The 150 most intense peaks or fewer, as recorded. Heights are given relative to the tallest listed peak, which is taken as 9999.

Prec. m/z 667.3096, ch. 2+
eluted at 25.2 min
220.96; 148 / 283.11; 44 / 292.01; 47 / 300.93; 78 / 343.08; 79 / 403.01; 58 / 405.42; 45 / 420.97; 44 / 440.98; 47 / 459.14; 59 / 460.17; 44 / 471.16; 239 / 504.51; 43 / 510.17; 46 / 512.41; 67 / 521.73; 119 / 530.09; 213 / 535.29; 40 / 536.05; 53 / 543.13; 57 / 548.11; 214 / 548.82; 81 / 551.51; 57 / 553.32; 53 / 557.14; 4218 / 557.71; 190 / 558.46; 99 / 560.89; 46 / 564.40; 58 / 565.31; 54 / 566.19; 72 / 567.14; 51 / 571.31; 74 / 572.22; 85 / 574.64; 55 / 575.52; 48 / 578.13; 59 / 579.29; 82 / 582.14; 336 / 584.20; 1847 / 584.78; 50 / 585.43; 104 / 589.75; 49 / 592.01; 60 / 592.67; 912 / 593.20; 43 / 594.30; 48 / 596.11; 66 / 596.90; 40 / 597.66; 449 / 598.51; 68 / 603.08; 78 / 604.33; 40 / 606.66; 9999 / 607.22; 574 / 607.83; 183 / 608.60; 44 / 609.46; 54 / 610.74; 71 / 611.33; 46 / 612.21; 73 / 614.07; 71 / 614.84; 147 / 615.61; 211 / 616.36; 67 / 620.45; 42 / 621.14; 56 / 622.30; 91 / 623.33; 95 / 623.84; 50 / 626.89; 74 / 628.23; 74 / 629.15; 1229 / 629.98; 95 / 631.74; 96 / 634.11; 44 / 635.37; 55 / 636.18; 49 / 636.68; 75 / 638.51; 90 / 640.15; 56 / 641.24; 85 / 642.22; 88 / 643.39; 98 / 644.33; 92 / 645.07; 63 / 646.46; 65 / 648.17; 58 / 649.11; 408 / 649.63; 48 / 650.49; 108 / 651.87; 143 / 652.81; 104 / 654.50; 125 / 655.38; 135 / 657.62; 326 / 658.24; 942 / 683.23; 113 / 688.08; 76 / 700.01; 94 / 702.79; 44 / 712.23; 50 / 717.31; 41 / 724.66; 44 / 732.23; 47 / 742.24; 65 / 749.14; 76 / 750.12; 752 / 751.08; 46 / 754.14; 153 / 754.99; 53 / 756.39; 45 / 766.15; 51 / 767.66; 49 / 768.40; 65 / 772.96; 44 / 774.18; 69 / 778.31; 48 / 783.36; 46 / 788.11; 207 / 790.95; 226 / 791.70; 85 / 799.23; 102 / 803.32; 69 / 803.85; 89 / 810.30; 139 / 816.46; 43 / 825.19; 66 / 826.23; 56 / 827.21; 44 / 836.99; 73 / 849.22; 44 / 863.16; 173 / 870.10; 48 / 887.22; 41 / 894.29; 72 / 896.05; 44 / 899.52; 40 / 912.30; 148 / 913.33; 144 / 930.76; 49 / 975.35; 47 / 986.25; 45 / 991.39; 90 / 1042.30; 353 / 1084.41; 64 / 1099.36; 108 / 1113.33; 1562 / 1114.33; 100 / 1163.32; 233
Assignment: AVGDKLPECEAVC
Probability correct: 99%
Formula: C55H92N14O20S2
Explained intensity: 61%
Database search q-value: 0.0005
Neutral mass: 1332.605 Da
Termini: one end was not made by the enzyme
Order taken from the database: A1-V2, G3-K5, P7-E10
Peak assignments: 750.12 [y7] | 1163.32 [y11] | 582.14 [y11^2] | 471.16 [b5] | 584.20 [b6] | 1042.30 [b10] | 1113.33 [b11] | 557.14 [b11^2] | 606.66 [b12^2] | 548.11 [b11-H2O^2] | 597.66 [b12-H2O^2] | 658.24 [parent-H2O^2] | 751.08 [y7 13C] | 1114.33 [b11 13C]

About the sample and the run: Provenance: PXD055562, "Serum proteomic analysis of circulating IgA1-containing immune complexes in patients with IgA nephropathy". Sample from Homo sapiens. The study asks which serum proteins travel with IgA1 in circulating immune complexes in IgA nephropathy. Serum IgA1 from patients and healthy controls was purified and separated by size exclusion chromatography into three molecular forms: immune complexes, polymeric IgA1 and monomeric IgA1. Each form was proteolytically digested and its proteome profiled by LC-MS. Proteins were cut into peptides with trypsin. The mass spectrometer was LTQ Orbitrap Velos. Low-resolution MS/MS; allow 0.5 m/z on fragment masses.